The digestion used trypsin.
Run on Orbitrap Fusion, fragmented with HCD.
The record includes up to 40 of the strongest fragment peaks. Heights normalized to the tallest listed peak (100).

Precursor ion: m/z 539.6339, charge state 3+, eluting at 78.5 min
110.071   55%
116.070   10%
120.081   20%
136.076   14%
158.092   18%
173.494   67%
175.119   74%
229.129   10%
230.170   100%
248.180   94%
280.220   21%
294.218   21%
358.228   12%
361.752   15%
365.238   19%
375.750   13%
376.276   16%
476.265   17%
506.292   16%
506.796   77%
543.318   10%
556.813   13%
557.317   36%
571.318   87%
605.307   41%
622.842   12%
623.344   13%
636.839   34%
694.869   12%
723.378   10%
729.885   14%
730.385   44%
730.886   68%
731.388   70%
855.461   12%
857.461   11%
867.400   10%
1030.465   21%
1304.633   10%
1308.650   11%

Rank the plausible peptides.
[TMT6plex]-K[TMT6plex]YFDEMVAR (0.99)

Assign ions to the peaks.
120.081 (immonium F) | 136.076 (immonium Y) | 158.092 (y(1)-NH3) | 175.119 (y(1)) | 229.129 (y(2)-NH3) | 230.170 (intact tag) | 294.218 (b(1)++) | 375.750 (b(2)++) | 476.265 (y(4)) | 506.796 (b(4)++) | 571.318 (b(5)++) | 605.307 (y(5)) | 636.839 (b(6)++) | 867.400 (y(7)) | 1030.465 (y(8))

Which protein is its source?
D-beta-hydroxybutyrate dehydrogenase, mitochondrial (BDH1, A0A8D1QNX0), residues 299 to 307 (other genes whose proteins hold it: 4).

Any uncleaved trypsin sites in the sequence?
missed=1; after K1.

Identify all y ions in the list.
y1, y4, y5, y7 and y8.

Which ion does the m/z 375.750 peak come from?
Ion b(2)++ is the peak at m/z 375.750: the first 2 residues (KY), charge 2+.